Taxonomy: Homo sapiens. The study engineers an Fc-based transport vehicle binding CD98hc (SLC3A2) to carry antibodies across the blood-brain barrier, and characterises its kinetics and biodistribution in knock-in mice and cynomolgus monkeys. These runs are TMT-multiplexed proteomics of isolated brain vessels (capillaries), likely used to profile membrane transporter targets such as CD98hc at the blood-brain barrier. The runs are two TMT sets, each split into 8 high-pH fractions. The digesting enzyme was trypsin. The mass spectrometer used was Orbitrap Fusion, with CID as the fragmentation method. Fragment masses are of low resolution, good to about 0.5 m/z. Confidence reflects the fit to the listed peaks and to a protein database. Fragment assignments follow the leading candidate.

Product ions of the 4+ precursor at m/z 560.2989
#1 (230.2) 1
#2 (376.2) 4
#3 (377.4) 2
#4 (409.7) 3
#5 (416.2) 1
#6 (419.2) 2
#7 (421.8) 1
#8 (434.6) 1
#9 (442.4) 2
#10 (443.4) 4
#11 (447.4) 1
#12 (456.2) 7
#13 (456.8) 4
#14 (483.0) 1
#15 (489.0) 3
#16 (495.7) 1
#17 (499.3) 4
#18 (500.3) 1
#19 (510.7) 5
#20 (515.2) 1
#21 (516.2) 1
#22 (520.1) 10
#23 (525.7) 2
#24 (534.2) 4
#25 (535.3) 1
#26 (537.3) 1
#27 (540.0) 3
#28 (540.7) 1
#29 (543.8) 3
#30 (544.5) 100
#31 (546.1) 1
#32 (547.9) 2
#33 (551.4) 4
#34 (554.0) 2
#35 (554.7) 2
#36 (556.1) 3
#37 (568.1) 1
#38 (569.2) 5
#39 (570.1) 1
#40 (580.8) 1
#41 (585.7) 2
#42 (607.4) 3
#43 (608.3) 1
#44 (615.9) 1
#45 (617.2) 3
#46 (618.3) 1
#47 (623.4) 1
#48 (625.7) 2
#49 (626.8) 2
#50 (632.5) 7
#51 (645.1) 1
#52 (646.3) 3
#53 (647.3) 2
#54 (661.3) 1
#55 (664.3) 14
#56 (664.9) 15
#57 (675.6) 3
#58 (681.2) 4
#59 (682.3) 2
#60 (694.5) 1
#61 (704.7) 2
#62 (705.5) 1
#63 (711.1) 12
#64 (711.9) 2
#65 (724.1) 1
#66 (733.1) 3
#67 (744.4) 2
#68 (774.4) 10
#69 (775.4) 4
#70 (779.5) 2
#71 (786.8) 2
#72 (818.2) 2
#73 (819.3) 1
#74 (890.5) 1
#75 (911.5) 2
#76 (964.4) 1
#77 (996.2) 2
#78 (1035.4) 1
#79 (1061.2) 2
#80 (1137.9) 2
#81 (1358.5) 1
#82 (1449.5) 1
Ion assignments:
y6^2+ 409.7
y3 419.2
b6^2+ 456.2
y12^3+ 489.0
b3 499.3
b3 isotope 500.3
b12^3+ 520.1
y4 534.2
y4 isotope 535.3
y9^2+ 551.4
prec-18^4+ 556.1
b9^2+ 625.7
b4 646.3
b4 isotope 647.3
y11^2+ or y5-17 664.3
b10^2+ 675.6
y5 681.2
y5 isotope 682.3
b11^2+ 711.1
b5 774.4
b5 isotope 775.4
Proposed peptide: (tmt)-GIVFQHPEIVAHM(ox)DLMR (prob. 98%)
Elemental formula: C97[13C]4H161N26[15N]O26S2
Theoretical neutral mass: 2237.1652 Da
Backbone bonds with an ion: 11 of 16
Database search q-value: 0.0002
Species: Homo sapiens
Observed mass: 2237.166 Da
Order taken from the database: G1-V3, P7-E8, L15-R17